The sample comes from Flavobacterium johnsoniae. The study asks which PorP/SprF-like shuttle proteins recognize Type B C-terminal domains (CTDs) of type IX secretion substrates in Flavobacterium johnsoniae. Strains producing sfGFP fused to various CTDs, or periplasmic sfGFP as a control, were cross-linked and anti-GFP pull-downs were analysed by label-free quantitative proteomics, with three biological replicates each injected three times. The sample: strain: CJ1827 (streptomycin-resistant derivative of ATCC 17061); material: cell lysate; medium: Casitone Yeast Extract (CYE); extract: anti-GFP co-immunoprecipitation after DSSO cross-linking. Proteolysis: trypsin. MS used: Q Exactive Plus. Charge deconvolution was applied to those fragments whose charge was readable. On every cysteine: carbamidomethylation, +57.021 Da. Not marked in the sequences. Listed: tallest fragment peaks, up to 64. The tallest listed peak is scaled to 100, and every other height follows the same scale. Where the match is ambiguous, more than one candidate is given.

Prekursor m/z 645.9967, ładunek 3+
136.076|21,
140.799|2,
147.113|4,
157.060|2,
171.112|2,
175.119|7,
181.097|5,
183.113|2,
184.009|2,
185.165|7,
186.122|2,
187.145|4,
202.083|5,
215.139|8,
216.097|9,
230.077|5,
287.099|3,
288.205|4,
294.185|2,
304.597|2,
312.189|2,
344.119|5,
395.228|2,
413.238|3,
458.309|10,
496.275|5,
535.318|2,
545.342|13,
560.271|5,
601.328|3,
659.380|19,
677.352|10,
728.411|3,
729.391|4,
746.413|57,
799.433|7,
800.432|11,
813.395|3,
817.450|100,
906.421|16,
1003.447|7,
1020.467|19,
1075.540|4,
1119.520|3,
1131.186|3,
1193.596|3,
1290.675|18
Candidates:
#1 PTLTTYGGDNVASNSGILR | 99%
Modified residues: none
Molecular formula: C82H134N24O30
Monoisotopic mass: 1934.9698 Da
Mass error: -0.8 ppm
Bond coverage: 12 of 18
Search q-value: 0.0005
Neutral mass: 1934.968 Da
Cleavage: one end was not made by the enzyme
Residues whose order the peaks leave open: P1-L3, T5-Y6, G7-D9, G16-I17
Interpreted peaks: 136.08 immonium Y, 171.11 a2, 175.12 y1, 181.10 b2-H2O, 187.15 internal TL-CO, 202.08 internal SN, 215.14 internal TL, 230.08 internal DN, 287.10 internal GDN, 288.21 y2, 294.19 b3-H2O, 312.19 b3, 344.12 internal GGDN, 395.23 b4-H2O, 413.24 b4, 458.31 y4, 496.28 b5-H2O, 545.34 y5, 659.38 y6, 677.35 b6, 728.41 y7-H2O, 729.39 y7-NH3, 746.41 y7, 799.43 y8-H2O, 800.43 y8-NH3, 817.45 y8, 906.42 b9, 1003.45 b10-NH3, 1020.47 b10, 1119.52 b11